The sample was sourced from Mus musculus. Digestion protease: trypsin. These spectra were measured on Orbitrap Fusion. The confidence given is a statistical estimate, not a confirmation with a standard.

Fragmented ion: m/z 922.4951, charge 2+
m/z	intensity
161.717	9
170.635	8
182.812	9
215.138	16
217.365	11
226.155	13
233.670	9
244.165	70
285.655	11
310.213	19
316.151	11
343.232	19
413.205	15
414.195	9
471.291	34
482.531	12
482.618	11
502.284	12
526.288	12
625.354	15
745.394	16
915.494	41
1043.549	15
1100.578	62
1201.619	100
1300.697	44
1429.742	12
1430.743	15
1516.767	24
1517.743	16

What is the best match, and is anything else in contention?
LTLSEVTGQGLC(+58.01)IGAVPK (99%)

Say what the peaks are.
y12: 1201.619
y2: 244.165
y11: 1100.578
y13: 1300.697
y9: 915.494
y5: 471.291
y15: 1516.767
b3-H2O: 310.213
y3: 343.232
b2: 215.138
y7: 745.394
b14: 1430.743
y10: 1043.549
b6-H2O: 625.354
y2-H2O: 226.155
y14: 1429.742
b5-H2O: 526.288
int. SEV: 316.151